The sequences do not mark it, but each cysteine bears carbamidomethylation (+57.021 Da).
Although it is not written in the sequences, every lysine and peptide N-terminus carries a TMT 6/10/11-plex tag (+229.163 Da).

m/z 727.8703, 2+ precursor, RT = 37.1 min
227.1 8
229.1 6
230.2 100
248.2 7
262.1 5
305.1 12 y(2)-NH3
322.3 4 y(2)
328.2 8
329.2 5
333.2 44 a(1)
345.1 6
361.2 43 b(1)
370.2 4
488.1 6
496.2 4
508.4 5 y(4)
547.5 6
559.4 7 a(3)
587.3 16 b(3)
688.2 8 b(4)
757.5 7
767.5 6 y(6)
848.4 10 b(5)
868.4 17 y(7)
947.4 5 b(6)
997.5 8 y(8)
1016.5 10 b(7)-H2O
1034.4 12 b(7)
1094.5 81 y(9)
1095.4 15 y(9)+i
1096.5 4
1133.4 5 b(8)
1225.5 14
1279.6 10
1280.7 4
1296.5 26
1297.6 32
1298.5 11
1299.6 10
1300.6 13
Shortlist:
- MPETCVSVFR - 99%
Mods: only the fixed ones
Theoretical neutral mass: 1453.7260 Da
Error: +0.0 ppm
Intensity explained: 51%
Bond coverage: 8 of 9
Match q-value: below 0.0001
From protein: Pancreatic secretory granule membrane major glycoprotein GP2 (Gp2, Q9D733)
Protein's organism: Mus musculus
Observed mass: 1453.726 Da

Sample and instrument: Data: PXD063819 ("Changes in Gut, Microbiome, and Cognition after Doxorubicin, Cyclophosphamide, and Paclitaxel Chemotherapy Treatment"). Species: Mus musculus. Proteolysis: trypsin. The measurements were made on Orbitrap Eclipse. MS2 resolution: low (0.5 m/z tolerance).